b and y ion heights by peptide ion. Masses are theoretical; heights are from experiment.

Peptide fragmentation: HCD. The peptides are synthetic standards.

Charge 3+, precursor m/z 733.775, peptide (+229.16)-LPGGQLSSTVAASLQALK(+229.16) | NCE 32
  pico 1240.710 intens. 9 <b11>
  pico 1169.673 intens. 11 <b10>
  pico 1070.604 intens. 11 <b9>
  pico 1030.646 intens. 24 <y8>
  pico 969.557 intens. 9 <b8>
  pico 959.609 intens. 18 <y7>
  pico 888.572 intens. 33 <y6>
  pico 882.525 intens. 16 <b7>
  pico 801.540 intens. 29 <y5>
  pico 795.493 intens. 31 <b6>
  pico 688.456 intens. 100 <y4>
  pico 682.409 intens. 38 <b5>
  pico 560.397 intens. 98 <y3>
  pico 489.360 intens. 93 <y2>
  pico 376.276 intens. 91 <y1>
  pico 343.254 intens. 36 <b1>

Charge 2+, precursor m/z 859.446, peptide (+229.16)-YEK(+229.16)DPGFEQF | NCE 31
  pico 1424.746 intens. 11 <b8>
  pico 1325.657 intens. 4 <y9>
  pico 1295.704 intens. 9 <b7>
  pico 1196.615 intens. 7 <y8>
  pico 1148.635 intens. 7 <b6>
  pico 994.561 intens. 100 <b4>
  pico 879.534 intens. 7 <b3>
  pico 776.906 intens. 87 <b9++>
  pico 724.330 intens. 52 <y6>
  pico 712.877 intens. 87 <b8++>
  pico 648.355 intens. 37 <b7++>
  pico 574.821 intens. 20 <b6++>
  pico 546.310 intens. 4 <b5++>
  pico 522.276 intens. 11 <b2>
  pico 393.234 intens. 9 <b1>
  pico 294.145 intens. 4 <y2>
  pico 166.086 intens. 4 <y1>

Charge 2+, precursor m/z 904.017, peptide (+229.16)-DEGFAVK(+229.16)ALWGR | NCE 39
  pico 1632.915 intens. 8 <b11>
  pico 1462.837 intens. 18 <y11>
  pico 1389.814 intens. 3 <b9>
  pico 1333.794 intens. 16 <y10>
  pico 1276.773 intens. 11 <y9>
  pico 1205.693 intens. 10 <b7>
  pico 1129.704 intens. 11 <y8>
  pico 1058.667 intens. 8 <y7>
  pico 959.599 intens. 14 <y6>
  pico 848.435 intens. 30 <b6>
  pico 816.961 intens. 12 <b11++>
  pico 788.450 intens. 9 <b10++>
  pico 749.367 intens. 51 <b5>
  pico 731.922 intens. 28 <y11++>
  pico 695.411 intens. 36 <b9++>
  pico 678.330 intens. 35 <b4>
  pico 667.401 intens. 19 <y10++>
  pico 638.869 intens. 51 <b8++>
  pico 603.350 intens. 40 <b7++>
  pico 602.341 intens. 27 <y5>
  pico 565.356 intens. 5 <y8++>
  pico 531.261 intens. 20 <b3>
  pico 529.837 intens. 4 <y7++>
  pico 480.303 intens. 4 <y6++>
  pico 474.240 intens. 42 <b2>
  pico 418.220 intens. 24 <y3>
  pico 345.197 intens. 100 <b1>
  pico 232.140 intens. 25 <y2>
  pico 175.119 intens. 57 <y1>

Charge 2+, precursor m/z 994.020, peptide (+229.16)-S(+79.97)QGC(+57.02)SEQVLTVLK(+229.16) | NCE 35
  pico 1590.872 intens. 3 <y12>
  pico 1462.814 intens. 5 <y11>
  pico 1405.792 intens. 3 <y10>
  pico 1298.565 intens. 2 <b9>
  pico 1245.762 intens. 8 <y9>
  pico 1185.481 intens. 7 <b8>
  pico 1158.729 intens. 5 <y8>
  pico 1086.412 intens. 10 <b7>
  pico 1029.687 intens. 14 <y7>
  pico 958.354 intens. 3 <b6>
  pico 901.628 intens. 16 <y6>
  pico 829.311 intens. 2 <b5>
  pico 802.560 intens. 44 <y5>
  pico 742.279 intens. 7 <b4>
  pico 689.476 intens. 51 <y4>
  pico 588.428 intens. 35 <y3>
  pico 582.249 intens. 5 <b3>
  pico 525.227 intens. 2 <b2>
  pico 489.360 intens. 73 <y2>
  pico 397.169 intens. 19 <b1>
  pico 376.276 intens. 100 <y1>

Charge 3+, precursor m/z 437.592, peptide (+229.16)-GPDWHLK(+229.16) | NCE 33
  pico 822.410 intens. 2 <b5>
  pico 685.351 intens. 18 <b4>
  pico 626.419 intens. 8 <y3>
  pico 512.792 intens. 1 <y6++>
  pico 499.271 intens. 100 <b3>
  pico 489.360 intens. 90 <y2>
  pico 468.250 intens. 1 <b6++>
  pico 411.708 intens. 13 <b5++>
  pico 406.753 intens. 18 <y4++>
  pico 384.244 intens. 1 <b2>
  pico 376.276 intens. 58 <y1>
  pico 313.713 intens. 44 <y3++>
  pico 287.192 intens. 6 <b1>

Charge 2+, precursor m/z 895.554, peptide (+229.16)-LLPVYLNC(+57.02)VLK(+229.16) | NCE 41
  pico 1447.854 intens. 2 <y10>
  pico 1334.770 intens. 9 <y9>
  pico 1237.718 intens. 2 <y8>
  pico 1202.681 intens. 3 <b8>
  pico 1138.649 intens. 6 <y7>
  pico 1042.650 intens. 3 <b7>
  pico 975.586 intens. 8 <y6>
  pico 928.607 intens. 4 <b6>
  pico 862.502 intens. 13 <y5>
  pico 815.523 intens. 11 <b5>
  pico 748.459 intens. 10 <y4>
  pico 652.460 intens. 16 <b4>
  pico 588.428 intens. 9 <y3>
  pico 553.391 intens. 6 <b3>
  pico 489.360 intens. 21 <y2>
  pico 456.338 intens. 56 <b2>
  pico 376.276 intens. 33 <y1>
  pico 343.254 intens. 100 <b1>

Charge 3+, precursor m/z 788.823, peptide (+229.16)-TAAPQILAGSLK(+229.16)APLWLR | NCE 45
  pico 1892.168 intens. 1 <y15>
  pico 1795.116 intens. 1 <y14>
  pico 1553.973 intens. 9 <y12>
  pico 1440.889 intens. 14 <y11>
  pico 1369.852 intens. 11 <y10>
  pico 1312.830 intens. 3 <y9>
  pico 1225.798 intens. 3 <y8>
  pico 1139.662 intens. 2 <b10>
  pico 1112.714 intens. 5 <y7>
  pico 1095.674 intens. 2 <b17++>
  pico 995.609 intens. 3 <b8>
  pico 946.588 intens. 3 <y15++>
  pico 924.572 intens. 5 <b7>
  pico 889.551 intens. 1 <b14++>
  pico 841.024 intens. 2 <b13++>
  pico 834.032 intens. 2 <y13++>
  pico 811.488 intens. 15 <b6>
  pico 805.506 intens. 4 <b12++>
  pico 777.490 intens. 3 <y12++>
  pico 755.456 intens. 13 <y6>
  pico 720.948 intens. 2 <y11++>
  pico 698.403 intens. 59 <b5>
  pico 685.430 intens. 9 <y10++>
  pico 684.419 intens. 18 <y5>
  pico 656.919 intens. 1 <y9++>
  pico 613.403 intens. 2 <y8++>
  pico 587.366 intens. 7 <y4>
  pico 570.345 intens. 5 <b4>
  pico 556.861 intens. 2 <y7++>
  pico 473.292 intens. 100 <b3>
  pico 402.255 intens. 60 <b2>
  pico 331.218 intens. 33 <b1>
  pico 294.187 intens. 6 <y4++>
  pico 288.203 intens. 5 <y2>
  pico 175.119 intens. 32 <y1>

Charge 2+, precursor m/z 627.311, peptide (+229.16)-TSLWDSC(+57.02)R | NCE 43
  pico 923.404 intens. 6 <y7>
  pico 919.472 intens. 3 <b6>
  pico 836.372 intens. 3 <y6>
  pico 832.440 intens. 25 <b5>
  pico 723.288 intens. 6 <y5>
  pico 717.413 intens. 7 <b4>
  pico 537.209 intens. 8 <y4>
  pico 531.334 intens. 41 <b3>
  pico 422.182 intens. 100 <y3>
  pico 418.250 intens. 46 <b2>
  pico 362.148 intens. 2 <y5++>
  pico 335.150 intens. 9 <y2>
  pico 331.218 intens. 23 <b1>
  pico 175.119 intens. 50 <y1>

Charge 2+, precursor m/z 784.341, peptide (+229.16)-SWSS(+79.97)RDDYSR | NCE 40
  pico 655.268 intens. 14 <y5>
  pico 590.314 intens. 16 <b3>
  pico 540.241 intens. 51 <y4>
  pico 503.282 intens. 25 <b2>
  pico 425.214 intens. 100 <y3>
  pico 317.202 intens. 35 <b1>
  pico 262.151 intens. 11 <y2>
  pico 175.119 intens. 54 <y1>

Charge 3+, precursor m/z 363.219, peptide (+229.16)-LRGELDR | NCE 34
  pico 685.419 intens. 1 <b4>
  pico 589.294 intens. 21 <y5>
  pico 532.273 intens. 7 <y4>
  pico 457.269 intens. 72 <b6++>
  pico 403.230 intens. 39 <y3>
  pico 399.755 intens. 12 <b5++>
  pico 373.201 intens. 7 <y6++>
  pico 343.254 intens. 17 <b1>
  pico 343.213 intens. 44 <b4++>
  pico 290.146 intens. 21 <y2>
  pico 278.692 intens. 3 <b3++>
  pico 250.181 intens. 17 <b2++>
  pico 202.119 intens. 2 <y3++>
  pico 175.119 intens. 100 <y1>

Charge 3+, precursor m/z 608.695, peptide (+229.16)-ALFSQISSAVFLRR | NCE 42
  pico 1063.599 intens. 2 <b8>
  pico 1048.626 intens. 4 <y9>
  pico 976.567 intens. 3 <b7>
  pico 935.542 intens. 16 <y8>
  pico 889.534 intens. 8 <b6>
  pico 848.510 intens. 10 <y7>
  pico 825.482 intens. 7 <b13++>
  pico 776.450 intens. 73 <b5>
  pico 762.438 intens. 13 <y13++>
  pico 705.896 intens. 7 <y12++>
  pico 690.441 intens. 8 <y5>
  pico 648.392 intens. 61 <b4>
  pico 632.362 intens. 7 <y11++>
  pico 591.373 intens. 13 <y4>
  pico 588.846 intens. 2 <y10++>
  pico 561.360 intens. 94 <b3>
  pico 524.817 intens. 5 <y9++>
  pico 468.275 intens. 8 <y8++>
  pico 444.304 intens. 5 <y3>
  pico 424.759 intens. 8 <y7++>
  pico 414.291 intens. 100 <b2>
  pico 381.243 intens. 7 <y6++>
  pico 345.724 intens. 6 <y5++>
  pico 331.220 intens. 4 <y2>
  pico 301.207 intens. 42 <b1>
  pico 296.190 intens. 6 <y4++>
  pico 175.119 intens. 100 <y1>

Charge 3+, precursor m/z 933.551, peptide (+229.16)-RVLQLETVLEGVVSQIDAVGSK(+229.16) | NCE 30
  pico 1566.942 intens. 7 <b12>
  pico 1467.873 intens. 10 <b11>
  pico 1410.852 intens. 8 <b10>
  pico 1388.795 intens. 14 <y12>
  pico 1281.809 intens. 7 <b9>
  pico 1232.705 intens. 24 <y10>
  pico 1140.162 intens. 15 <b19++>
  pico 1133.636 intens. 63 <y9>
  pico 1090.628 intens. 40 <b18++>
  pico 1069.657 intens. 8 <b7>
  pico 1055.109 intens. 57 <b17++>
  pico 1046.604 intens. 26 <y8>
  pico 997.596 intens. 32 <b16++>
  pico 941.054 intens. 51 <b15++>
  pico 918.546 intens. 53 <y7>
  pico 877.025 intens. 24 <b14++>
  pico 833.509 intens. 84 <b13++>
  pico 805.462 intens. 72 <y6>
  pico 783.974 intens. 100 <b12++>
  pico 734.440 intens. 83 <b11++>
  pico 705.930 intens. 39 <b10++>
  pico 690.435 intens. 39 <y5>
  pico 641.408 intens. 23 <b9++>
  pico 619.398 intens. 36 <y4>
  pico 584.866 intens. 27 <b8++>
  pico 535.332 intens. 8 <b7++>
  pico 520.329 intens. 97 <y3>
  pico 463.308 intens. 18 <y2>
  pico 376.276 intens. 30 <y1>